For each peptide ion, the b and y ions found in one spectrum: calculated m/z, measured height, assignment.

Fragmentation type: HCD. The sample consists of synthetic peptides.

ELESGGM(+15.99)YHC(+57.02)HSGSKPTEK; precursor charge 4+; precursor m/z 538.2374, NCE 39
(147.113, 98)[y1]  (243.134, 17)[b2]  (377.203, 21)[y3]  (417.222, 27)[y8(2+)]  (474.256, 100)[y4]
(564.580, 50)[y15(3+)]  (565.767, 42)[y10(2+)]  (593.591, 27)[y16(3+)]  (634.296, 53)[y11(2+)]  (715.828, 50)[y12(2+)]
(746.404, 36)[y7]  (833.436, 34)[y8]  (846.367, 24)[y15(2+)]

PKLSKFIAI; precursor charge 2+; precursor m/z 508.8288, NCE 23
(132.102, 44)[y1]  (203.139, 27)[y2]  (226.155, 75)[b2]  (339.239, 18)[b3]  (407.763, 24)[b7(2+)]
(443.281, 100)[b8(2+)]  (460.302, 45)[y8(2+)]  (678.419, 28)[y6]  (791.503, 87)[y7]  (814.519, 32)[b7]
(885.556, 20)[b8]

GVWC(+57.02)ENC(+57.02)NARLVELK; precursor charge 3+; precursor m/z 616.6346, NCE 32
(147.113, 23)[y1]  (157.097, 13)[b2]  (260.197, 42)[y2]  (343.176, 3)[b3]  (389.239, 4)[y3]
(551.805, 7)[y9(2+)]  (608.827, 24)[y10(2+)]  (673.348, 62)[y11(2+)]  (680.798, 2)[b11(2+)]  (730.332, 3)[b12(2+)]
(753.364, 100)[y12(2+)]  (846.403, 60)[y13(2+)]  (1216.647, 3)[y10]  (1345.689, 3)[y11]

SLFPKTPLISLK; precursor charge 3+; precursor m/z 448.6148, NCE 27
(147.113, 9)[y1]  (201.123, 37)[b2]  (260.197, 5)[y2]  (335.729, 11)[y6(2+)]  (347.229, 17)[y3]
(348.192, 4)[b3]  (386.224, 1)[b7(2+)]  (442.766, 1)[b8(2+)]  (450.300, 15)[y8(2+)]  (460.313, 21)[y4]
(498.826, 73)[y9(2+)]  (572.360, 100)[y10(2+)]  (628.902, 3)[y11(2+)]  (670.450, 33)[y6]  (674.387, 8)[b6]
(771.497, 28)[y7]  (884.524, 6)[b8]  (899.592, 13)[y8]  (996.645, 3)[y9]  (997.608, 4)[b9]

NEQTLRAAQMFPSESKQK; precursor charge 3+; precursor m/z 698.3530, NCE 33
(147.113, 5)[y1]  (244.093, 15)[b2]  (275.171, 5)[y2]  (371.696, 3)[b6(2+)]  (372.151, 6)[b3]
(402.217, 31)[y7(2+)]  (403.266, 3)[y3]  (407.214, 6)[b7(2+)]  (442.733, 6)[b8(2+)]  (473.199, 2)[b4]
(475.751, 8)[y8(2+)]  (490.298, 9)[y4]  (506.762, 25)[b9(2+)]  (541.271, 1)[y9(2+)]  (572.282, 7)[b10(2+)]
(586.283, 1)[b5]  (619.341, 4)[y5]  (676.337, 4)[y12(2+)]  (706.373, 14)[y6]  (742.384, 3)[b6]
(754.388, 2)[y13(2+)]  (803.426, 100)[y7]  (810.930, 5)[y14(2+)]  (813.421, 3)[b7]  (861.454, 15)[y15(2+)]
(884.458, 12)[b8]  (925.483, 17)[y16(2+)]  (950.494, 13)[y8]  (973.973, 1)[b17(2+)]  (990.004, 2)[y17(2+)]
(1012.517, 23)[b9]  (1081.535, 6)[y9]  (1143.557, 19)[b10]  (1290.626, 8)[b11]